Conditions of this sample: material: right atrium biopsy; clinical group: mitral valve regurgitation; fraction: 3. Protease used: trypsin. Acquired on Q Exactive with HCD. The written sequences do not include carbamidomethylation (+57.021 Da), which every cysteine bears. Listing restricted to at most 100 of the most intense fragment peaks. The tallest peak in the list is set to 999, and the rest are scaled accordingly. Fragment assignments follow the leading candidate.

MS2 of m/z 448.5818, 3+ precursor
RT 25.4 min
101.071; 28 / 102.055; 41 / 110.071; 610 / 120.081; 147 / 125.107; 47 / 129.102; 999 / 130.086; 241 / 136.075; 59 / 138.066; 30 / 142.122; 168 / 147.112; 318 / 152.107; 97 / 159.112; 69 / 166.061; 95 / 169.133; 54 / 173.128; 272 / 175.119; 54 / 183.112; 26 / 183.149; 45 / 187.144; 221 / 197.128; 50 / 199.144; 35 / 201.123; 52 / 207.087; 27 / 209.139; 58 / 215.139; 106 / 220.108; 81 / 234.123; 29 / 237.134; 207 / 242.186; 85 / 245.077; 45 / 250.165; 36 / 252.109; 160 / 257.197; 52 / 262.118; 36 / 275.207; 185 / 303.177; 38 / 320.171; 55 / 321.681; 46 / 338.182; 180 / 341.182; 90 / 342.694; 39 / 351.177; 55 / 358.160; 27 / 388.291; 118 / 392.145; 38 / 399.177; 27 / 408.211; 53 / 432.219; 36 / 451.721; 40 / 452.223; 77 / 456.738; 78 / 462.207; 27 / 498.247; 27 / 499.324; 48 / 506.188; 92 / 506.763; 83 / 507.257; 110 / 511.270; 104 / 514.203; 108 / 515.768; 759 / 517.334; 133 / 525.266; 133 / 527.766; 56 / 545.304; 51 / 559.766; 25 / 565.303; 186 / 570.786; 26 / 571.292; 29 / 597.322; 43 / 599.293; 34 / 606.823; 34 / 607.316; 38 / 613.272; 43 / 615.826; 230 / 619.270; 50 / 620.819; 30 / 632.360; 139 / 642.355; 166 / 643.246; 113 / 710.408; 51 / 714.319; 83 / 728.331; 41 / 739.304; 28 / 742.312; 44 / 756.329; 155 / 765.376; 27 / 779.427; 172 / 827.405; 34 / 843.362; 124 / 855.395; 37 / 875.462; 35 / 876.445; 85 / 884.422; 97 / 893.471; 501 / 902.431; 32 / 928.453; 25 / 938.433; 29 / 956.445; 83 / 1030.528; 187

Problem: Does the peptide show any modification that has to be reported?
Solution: No, there is none to report.

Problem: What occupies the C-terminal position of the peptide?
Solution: Residue: lysine (K).

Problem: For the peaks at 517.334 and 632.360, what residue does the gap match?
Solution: gap=115.026; residue=aspartate (D); residue mass=115.027

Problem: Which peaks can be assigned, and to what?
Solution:
mz,ion
102.055,imm E
110.071,imm H
120.081,imm F
129.102,y1-H2O
130.086,y1-NH3
147.112,y1
173.128,int(TV-CO)
183.112,int(TV-H2O)
187.144,a2
197.128,b2-H2O
201.123,int(TV)
209.139,int(VH-CO)
215.139,b2
234.123,int(NF-CO)
237.134,int(VH)
242.186,int(LK)
245.077,int(DE)
250.165,y4-H2O++
252.109,int(HN)
257.197,y2-H2O
262.118,int(NF)
275.207,y2
320.171,int(TVH-H2O)
338.182,int(TVH)
351.177,int(VHN)
358.160,int(DEL)
388.291,y3
392.145,int(FDE)
399.177,int(HNF)
452.223,int(TVHN)
498.247,int(VHNF)
499.324,y4-H2O
506.188,int(NFDE)
506.763,y8-H2O++
507.257,y8-NH3++
514.203,int(HNFD)
515.768,y8++
517.334,y4
565.303,b5
606.823,y10-H2O++
607.316,y10-NH3++
615.826,y10++
632.360,y5
779.427,y6
827.405,b7
875.462,y7-H2O
876.445,y7-NH3
893.471,y7
928.453,a8
938.433,b8-H2O
956.445,b8
1030.528,y8

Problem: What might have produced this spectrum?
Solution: LTVHNFDELKK
Conf.: near certain
Close rivals: -

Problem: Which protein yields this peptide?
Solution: Collagen alpha-6(VI) chain (COL6A6, A6NMZ7), residues 1156 to 1166.

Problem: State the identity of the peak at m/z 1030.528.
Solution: The ion observed at m/z 1030.528 is y8. It represents the last 8 residues (HNFDELKK), charge 1+.

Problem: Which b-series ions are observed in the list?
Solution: b2, b5, b7 and b8.

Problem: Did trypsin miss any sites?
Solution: 1, on the C-terminal side of K10.